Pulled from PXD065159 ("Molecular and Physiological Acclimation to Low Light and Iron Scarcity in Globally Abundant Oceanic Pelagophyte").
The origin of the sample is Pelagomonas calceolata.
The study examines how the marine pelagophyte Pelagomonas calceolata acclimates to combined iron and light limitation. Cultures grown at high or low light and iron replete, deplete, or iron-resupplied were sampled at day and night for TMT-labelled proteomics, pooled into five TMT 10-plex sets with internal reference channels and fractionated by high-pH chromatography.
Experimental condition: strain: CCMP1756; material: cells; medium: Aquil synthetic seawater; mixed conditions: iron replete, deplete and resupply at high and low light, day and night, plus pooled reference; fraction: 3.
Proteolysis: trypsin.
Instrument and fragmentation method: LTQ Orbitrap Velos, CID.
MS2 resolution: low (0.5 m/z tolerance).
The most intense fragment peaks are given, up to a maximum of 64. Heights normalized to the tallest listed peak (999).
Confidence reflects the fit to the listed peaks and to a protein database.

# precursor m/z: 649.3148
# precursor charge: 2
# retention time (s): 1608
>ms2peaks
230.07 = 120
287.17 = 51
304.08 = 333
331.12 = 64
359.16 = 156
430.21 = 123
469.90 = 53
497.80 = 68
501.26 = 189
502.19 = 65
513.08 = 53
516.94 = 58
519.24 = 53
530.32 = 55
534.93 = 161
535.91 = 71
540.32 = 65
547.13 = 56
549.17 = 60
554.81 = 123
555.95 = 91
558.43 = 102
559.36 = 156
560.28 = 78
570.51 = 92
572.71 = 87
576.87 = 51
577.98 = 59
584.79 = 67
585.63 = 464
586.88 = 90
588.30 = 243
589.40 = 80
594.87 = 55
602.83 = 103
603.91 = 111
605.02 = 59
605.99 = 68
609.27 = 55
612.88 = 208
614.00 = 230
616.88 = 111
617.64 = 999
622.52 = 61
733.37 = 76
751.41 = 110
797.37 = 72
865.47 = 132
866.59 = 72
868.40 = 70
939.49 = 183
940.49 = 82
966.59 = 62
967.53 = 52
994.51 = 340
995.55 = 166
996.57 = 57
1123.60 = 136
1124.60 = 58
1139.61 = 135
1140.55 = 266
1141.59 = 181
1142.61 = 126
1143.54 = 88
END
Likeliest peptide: (+229.16)-EAASYNEER - almost certain
Mods: a TMT 6/10/11-plex tag on the N-terminus
Formula: C51[13C]4H85N14[15N]O21
Error: +0.1 ppm
Backbone bonds with an ion: 8 of 8
Protein: Uncharacterized protein (PECAL_3P20860, A0A8J2SHS6)
Residues: 9-17
Organism: Pelagomonas calceolata
Neutral mass: 1296.615 Da
Ions assigned:
994.51,b7
304.08,y2
588.30,b4
501.26,b3
939.49,y8
995.55,b7 isotope
359.16,b1
1123.60,b8
865.47,b6
430.21,b2
751.41,b5
940.49,y8 isotope
589.40,b4 isotope
733.37,b5-H2O
797.37,y6
866.59,b6 isotope
868.40,y7
502.19,b3 isotope
1124.60,b8 isotope
547.13,y4
287.17,y2-NH3